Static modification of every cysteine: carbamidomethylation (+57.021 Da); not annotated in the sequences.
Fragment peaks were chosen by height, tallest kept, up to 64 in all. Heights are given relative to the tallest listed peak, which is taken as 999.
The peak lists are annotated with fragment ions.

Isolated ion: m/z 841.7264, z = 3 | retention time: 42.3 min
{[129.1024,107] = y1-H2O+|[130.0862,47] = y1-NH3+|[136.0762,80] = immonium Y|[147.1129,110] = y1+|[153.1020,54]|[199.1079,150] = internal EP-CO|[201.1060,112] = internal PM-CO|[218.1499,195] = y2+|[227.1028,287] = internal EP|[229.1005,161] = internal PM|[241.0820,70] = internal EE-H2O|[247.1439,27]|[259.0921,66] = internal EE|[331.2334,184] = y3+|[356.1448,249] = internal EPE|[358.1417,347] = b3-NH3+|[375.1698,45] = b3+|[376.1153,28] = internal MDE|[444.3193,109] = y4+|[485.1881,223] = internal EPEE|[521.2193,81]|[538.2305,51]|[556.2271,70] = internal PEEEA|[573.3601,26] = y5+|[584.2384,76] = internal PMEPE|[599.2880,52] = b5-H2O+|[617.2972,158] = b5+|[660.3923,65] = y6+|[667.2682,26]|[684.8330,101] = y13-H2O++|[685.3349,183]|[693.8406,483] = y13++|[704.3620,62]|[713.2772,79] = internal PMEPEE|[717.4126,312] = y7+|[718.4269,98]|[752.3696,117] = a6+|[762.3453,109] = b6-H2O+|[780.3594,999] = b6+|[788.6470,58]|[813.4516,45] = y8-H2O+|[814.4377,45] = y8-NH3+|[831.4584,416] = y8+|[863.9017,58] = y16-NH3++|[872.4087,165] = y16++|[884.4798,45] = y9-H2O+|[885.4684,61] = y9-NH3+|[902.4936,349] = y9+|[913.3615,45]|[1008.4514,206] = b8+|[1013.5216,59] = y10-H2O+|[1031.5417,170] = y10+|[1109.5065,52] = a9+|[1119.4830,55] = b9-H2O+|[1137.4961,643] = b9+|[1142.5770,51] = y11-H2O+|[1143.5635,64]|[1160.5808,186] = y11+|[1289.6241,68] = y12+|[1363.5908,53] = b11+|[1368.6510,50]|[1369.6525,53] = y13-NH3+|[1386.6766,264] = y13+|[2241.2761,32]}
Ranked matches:
* KMDELYPMEPEEEANGSEILAK, probability 99%
Theoretical neutral mass: 2522.1557 Da
Precursor mass error: +0.7 ppm
Matched intensity: 91%
Protein: Proenkephalin-A (PENK, P01210)
Protein positions: 113-134
Order not fixed by the main ion series: K1-D3, E4-L5, P7-M8

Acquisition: Species: Homo sapiens. The protease here was trypsin. These are HCD spectra.